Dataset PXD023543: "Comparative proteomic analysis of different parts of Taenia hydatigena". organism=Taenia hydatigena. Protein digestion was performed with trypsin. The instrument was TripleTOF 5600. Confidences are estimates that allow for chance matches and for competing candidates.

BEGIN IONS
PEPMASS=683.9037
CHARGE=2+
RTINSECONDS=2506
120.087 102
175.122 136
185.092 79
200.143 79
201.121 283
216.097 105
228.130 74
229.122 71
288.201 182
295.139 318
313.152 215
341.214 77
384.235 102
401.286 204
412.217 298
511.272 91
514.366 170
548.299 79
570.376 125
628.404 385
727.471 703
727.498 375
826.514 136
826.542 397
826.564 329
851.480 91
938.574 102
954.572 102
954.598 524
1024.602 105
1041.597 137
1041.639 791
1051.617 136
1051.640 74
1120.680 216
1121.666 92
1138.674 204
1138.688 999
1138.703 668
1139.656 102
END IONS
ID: DIPSQVVNLLIR
Estimated confidence: near certain
Not ruled out: none in contention
Mods: none; Precursor error: -3.8 ppm; Bonds covered: 10 of 11; Order not fixed by the main ion series: D1-I2
What each peak is: y10 at 1138.688, y9 at 1041.639, y6 at 727.471, y8 at 954.598, y7 at 826.542, y5 at 628.404, internal PSQV at 412.217, a2 at 201.121, y10-18 at 1120.680, y3 at 401.286, y2 at 288.201, y4 at 514.366, y1 at 175.122, internal SQ at 216.097, y9-17 at 1024.602, y10-17 at 1121.666, internal PS at 185.092, internal NLL at 341.214, b2 at 229.122